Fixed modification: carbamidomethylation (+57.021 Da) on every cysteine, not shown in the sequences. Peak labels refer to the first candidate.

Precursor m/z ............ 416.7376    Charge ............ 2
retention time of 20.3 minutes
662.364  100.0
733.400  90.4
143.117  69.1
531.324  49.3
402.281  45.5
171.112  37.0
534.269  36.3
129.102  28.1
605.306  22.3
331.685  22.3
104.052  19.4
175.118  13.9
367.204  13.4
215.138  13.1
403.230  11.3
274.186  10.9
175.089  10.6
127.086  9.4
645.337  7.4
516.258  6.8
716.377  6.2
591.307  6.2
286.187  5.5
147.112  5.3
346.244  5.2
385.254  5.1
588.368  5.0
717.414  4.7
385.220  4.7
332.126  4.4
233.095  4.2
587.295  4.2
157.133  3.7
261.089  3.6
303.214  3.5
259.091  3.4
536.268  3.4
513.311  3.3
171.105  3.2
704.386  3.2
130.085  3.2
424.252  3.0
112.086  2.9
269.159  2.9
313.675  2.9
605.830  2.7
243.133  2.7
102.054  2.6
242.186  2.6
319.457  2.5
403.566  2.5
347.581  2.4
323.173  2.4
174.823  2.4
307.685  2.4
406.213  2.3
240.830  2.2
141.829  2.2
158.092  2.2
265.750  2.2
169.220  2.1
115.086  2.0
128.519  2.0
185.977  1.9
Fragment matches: y1+ (147.112) | y2+ (303.214) | y3+ (402.281) | y4+ (531.324) | y5+ (662.364) | y5++ (331.685) | y6+ (733.400) | y6++ (367.204) | b2+ (171.112) | y1-H2O+ (129.102) | y1-NH3+ (130.085) | y2-NH3+ (286.187) | y3-NH3+ (385.254) | y4-H2O+ (513.311) | y5-NH3+ (645.337) | y5-NH3++ (323.173) | y6-NH3+ (716.377) | a2+ (143.117) | internal ME-CO (233.095) | internal ME (261.089) | internal AME (332.126) | internal EVR (385.220) | internal MEVR (516.258) | Imm-E (102.054) | Imm-M (104.052) | Imm-R-NH3 (112.086)
Top candidate: VAMEVRK
Confidence: very strong
Other possibilities: none in contention
Mods: none; Elemental formula: C35H65N11O10S; Matched intensity: 71%; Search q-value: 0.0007; From protein: Aspartate--tRNA ligase (aspS, A5FKJ2); Position in protein: 147-153; Organism: Flavobacterium johnsoniae

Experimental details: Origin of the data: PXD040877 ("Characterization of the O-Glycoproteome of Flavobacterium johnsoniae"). Species of origin: Flavobacterium johnsoniae UW101. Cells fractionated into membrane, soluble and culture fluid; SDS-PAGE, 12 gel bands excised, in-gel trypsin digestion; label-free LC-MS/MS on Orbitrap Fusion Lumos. Recorded for this sample: strain: UW101; extract: SDS-PAGE gel bands, trypsin digest. Digestion was done with trypsin. Mass spectrometer: Orbitrap Fusion Lumos.